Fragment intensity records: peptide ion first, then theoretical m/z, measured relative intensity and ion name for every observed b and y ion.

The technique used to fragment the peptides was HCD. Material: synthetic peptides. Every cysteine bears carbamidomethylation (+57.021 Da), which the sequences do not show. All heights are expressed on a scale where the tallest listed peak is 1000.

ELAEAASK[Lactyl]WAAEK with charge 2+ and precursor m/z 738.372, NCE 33
"1233.611","562" = y11
"1162.574","507" = y10
"1033.531","991" = y9
"962.494","1000" = y8
"891.457","908" = y7
"804.425","295" = y6
"617.309","53" = y11^2+
"604.309","641" = y5
"585.288","37" = b6
"517.269","25" = y9^2+
"514.251","43" = b5
"481.751","30" = y8^2+
"446.232","35" = y7^2+
"443.214","77" = b4
"418.230","548" = y4
"347.193","318" = y3
"314.171","414" = b3
"276.155","161" = y2
"243.134","607" = b2
"147.113","244" = y1

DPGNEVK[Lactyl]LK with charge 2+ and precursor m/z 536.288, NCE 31
"925.463","22" = b8
"859.488","264" = y7
"812.378","43" = b7
"802.467","186" = y6
"688.424","172" = y5
"612.262","55" = b6
"559.381","93" = y4
"513.194","99" = b5
"478.774","157" = y8^2+
"463.235","60" = b8^2+
"460.313","210" = y3
"384.151","42" = b4
"270.108","85" = b3
"260.197","236" = y2
"213.087","436" = b2
"147.113","1000" = y1

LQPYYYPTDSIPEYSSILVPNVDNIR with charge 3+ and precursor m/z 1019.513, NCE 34
"1239.706","94" = y11
"1039.589","150" = y9
"926.505","1000" = y8
"730.384","126" = y6
"288.203","53" = y2
"242.150","163" = b2
"175.119","259" = y1